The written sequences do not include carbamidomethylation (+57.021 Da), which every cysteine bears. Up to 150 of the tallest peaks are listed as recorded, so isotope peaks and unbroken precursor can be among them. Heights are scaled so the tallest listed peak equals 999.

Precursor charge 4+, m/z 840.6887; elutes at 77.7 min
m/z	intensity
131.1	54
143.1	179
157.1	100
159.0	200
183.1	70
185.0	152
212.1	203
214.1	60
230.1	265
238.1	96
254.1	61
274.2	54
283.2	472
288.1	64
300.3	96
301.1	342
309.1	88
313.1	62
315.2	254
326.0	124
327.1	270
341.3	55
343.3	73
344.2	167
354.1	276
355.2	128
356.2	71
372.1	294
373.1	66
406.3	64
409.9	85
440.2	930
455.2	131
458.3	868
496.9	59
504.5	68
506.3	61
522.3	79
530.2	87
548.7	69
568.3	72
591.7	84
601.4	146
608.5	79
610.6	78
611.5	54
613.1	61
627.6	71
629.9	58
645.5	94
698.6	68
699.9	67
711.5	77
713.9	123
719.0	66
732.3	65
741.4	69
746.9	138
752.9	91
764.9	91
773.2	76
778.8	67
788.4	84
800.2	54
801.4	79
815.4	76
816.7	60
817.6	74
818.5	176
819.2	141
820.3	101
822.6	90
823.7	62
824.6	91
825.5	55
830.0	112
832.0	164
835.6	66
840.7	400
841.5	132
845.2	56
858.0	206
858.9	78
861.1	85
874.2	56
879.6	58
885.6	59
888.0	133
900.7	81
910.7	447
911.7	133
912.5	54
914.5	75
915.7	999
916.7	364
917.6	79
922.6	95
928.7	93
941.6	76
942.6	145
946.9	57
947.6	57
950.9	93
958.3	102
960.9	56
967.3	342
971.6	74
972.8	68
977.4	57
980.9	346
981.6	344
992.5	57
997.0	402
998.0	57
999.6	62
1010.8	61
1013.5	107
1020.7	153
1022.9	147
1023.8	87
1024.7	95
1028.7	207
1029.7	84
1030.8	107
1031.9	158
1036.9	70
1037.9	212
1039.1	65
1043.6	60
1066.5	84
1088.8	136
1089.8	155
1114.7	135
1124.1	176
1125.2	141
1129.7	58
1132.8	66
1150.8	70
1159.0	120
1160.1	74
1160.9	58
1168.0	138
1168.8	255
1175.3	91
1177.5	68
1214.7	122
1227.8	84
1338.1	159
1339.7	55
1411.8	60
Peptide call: AASAAPAWTGQTAEAKDLYELGEIPPLGHVPAK
Match confidence: 0.90
Modified residues: none
Molecular formula: C152H235N39O47
Mass error: +1.8 ppm
Intensity explained: 31%
From protein: Alcohol dehydrogenase (adhA, Q49134)
Residues: 2-34
Species: Methylorubrum extorquens
Order not shown by the fragments: P6-T12, E14-L21, G22-E23, P26-L27, G28-V30, P31-K33
Fragment matches: y3 = 315.2 | y6 = 608.5 | y8 = 818.5 | y8++ = 409.9 | y9 = 915.7 | y9++ = 458.3 | y10 = 1028.7 | y12 = 1214.7 | y20++ = 1088.8 | y21++ = 1124.1 | y28+++ = 997.0 | b2 = 143.1 | b3 = 230.1 | b4 = 301.1 | b5 = 372.1 | b3-H2O = 212.1 | b4-H2O = 283.2 | b7-H2O = 522.3 | a5 = 344.2 | imm(W) = 159.0 | b5 13C = 373.1 | y9 13C = 916.7 | y10 13C = 1029.7

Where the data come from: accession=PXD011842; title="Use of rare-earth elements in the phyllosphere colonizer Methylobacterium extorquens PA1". The material is from Methylorubrum extorquens PA1. Digestion protease: trypsin. The instrument was Orbitrap Fusion, and the fragmentation method was HCD. Low-resolution MS/MS; allow 0.5 m/z on fragment masses.